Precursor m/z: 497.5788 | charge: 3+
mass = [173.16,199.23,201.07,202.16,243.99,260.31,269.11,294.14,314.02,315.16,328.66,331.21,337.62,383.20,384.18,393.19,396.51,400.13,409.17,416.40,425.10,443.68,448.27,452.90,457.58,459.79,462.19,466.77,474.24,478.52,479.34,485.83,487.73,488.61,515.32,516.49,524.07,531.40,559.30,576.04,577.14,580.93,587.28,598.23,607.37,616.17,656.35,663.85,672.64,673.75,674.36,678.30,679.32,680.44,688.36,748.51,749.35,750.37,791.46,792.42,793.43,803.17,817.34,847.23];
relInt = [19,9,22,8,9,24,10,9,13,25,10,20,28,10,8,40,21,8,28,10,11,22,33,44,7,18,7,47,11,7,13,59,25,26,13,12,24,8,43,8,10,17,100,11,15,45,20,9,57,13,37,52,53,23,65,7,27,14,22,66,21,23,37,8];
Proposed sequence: KDDDLSEEDLALK (near certain)
Formula: C62H103N15O27; Calculated monoisotopic mass: 1489.7148 Da; Intensity explained: 46%; Cleavages seen: 9 of 12; Observed mass: 1489.715 Da; Residues whose order the peaks leave open: K1-D2, D9-L10
Interpreted peaks: 243.99 -> b2, 260.31 -> y2, 294.14 -> b5^2, 331.21 -> y3, 337.62 -> b6^2, 393.19 -> b7-H2O^2, 400.13 -> y7-H2O^2, 409.17 -> y7^2, 452.90 -> y8^2, 457.58 -> b8-H2O^2, 466.77 -> b8^2, 474.24 -> b4, 559.30 -> y5, 580.93 -> b10^2, 587.28 -> b5, 616.17 -> b11^2, 672.64 -> b12^2, 674.36 -> b6, 688.36 -> y6, 803.17 -> b7, 817.34 -> y7

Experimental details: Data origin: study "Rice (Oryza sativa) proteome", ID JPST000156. Organism(s): Oryza sativa. Sample conditions: material: undifferentiated cultured cells; extract: tryptic digest; fraction: SCX fraction 2. Digest: trypsin. The instrument was LTQ Orbitrap. MS2 resolution: low (0.5 m/z tolerance).